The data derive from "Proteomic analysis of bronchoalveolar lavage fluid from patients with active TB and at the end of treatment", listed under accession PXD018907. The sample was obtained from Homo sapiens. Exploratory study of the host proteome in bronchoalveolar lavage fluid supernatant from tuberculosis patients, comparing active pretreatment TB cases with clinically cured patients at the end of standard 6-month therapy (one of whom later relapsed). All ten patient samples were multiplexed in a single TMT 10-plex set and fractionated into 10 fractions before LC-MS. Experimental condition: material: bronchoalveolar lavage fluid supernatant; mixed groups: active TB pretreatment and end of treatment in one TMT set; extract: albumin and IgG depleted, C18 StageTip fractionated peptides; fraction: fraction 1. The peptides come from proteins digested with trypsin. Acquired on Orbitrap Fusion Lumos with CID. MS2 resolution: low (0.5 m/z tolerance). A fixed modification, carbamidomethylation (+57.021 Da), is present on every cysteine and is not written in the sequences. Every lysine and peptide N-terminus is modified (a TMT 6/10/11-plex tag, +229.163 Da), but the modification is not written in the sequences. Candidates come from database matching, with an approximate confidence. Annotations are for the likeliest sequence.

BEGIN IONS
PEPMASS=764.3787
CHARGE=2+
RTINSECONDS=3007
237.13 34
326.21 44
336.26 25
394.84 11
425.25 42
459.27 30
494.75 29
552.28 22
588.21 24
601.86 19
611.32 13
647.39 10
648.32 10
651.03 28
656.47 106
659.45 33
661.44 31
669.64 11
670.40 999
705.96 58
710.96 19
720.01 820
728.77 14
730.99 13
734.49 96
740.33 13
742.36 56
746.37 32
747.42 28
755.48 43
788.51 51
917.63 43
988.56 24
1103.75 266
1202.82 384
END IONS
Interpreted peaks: 326.21 y3, 425.25 y4, 588.21 b4, 659.45 b5, 670.40 b11(2+), 720.01 b12(2+), 755.48 precursor-18(2+), 788.51 b6, 917.63 b7, 988.56 b8, 1103.75 b9, 1202.82 b10
Sequence: EASAAEEADVHVA
Estimated probability: 0.99
PTMs: only the fixed ones; Elemental formula: C61[13C]4H103N16[15N]O25; Theoretical neutral mass: 1526.7416 Da; Explained intensity: 80%; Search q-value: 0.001; Protein match: Enolase-phosphatase E1 (ENOPH1, Q9UHY7); Protein positions: 216-228; Taxon: Homo sapiens; Cleavage: one end was not made by the enzyme